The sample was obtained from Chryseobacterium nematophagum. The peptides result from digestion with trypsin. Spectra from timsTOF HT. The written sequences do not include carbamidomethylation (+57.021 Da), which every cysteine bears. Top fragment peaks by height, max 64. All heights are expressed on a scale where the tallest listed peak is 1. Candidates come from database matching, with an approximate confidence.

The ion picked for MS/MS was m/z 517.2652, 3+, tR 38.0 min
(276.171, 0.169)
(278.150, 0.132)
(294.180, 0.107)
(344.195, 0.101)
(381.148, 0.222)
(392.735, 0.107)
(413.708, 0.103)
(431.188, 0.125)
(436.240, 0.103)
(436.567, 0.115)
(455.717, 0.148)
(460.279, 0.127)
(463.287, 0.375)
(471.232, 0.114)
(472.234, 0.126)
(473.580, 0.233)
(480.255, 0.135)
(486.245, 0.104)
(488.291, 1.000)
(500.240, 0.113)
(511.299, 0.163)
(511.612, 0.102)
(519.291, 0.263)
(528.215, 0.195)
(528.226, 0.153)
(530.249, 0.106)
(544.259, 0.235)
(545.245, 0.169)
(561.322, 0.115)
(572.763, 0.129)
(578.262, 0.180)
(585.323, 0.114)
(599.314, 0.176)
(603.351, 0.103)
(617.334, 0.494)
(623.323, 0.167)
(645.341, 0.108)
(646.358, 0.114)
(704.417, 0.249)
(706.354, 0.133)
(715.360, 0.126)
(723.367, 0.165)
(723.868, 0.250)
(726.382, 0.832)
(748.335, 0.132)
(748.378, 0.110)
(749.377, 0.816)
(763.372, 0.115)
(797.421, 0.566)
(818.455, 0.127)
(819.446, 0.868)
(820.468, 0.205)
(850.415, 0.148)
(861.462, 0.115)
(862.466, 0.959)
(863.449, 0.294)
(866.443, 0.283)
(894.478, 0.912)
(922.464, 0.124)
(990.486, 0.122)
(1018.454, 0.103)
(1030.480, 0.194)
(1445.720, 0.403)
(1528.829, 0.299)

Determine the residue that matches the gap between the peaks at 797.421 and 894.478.
The residue matching the gap of 97.057 is proline (P), residue mass 97.053.

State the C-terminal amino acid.
Lysine [K].

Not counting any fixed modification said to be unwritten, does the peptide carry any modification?
No, there is none to report.

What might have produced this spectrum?
NEHFKPAFDFGLK (firm, 99%)

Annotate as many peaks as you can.
381.15 [b3], 436.24 [y11^3], 486.25 [b8^2], 528.22 [b4], 585.32 [y10^2], 645.34 [y11-NH3^2], 726.38 [y6], 797.42 [y7], 894.48 [y8]
Likely co-fragmented peptide: AVIMEPIMK, charge 2, m/z 516.29; its peaks: 488.29 [y4], 617.33 [y5], 748.38 [y6], 861.46 [y7]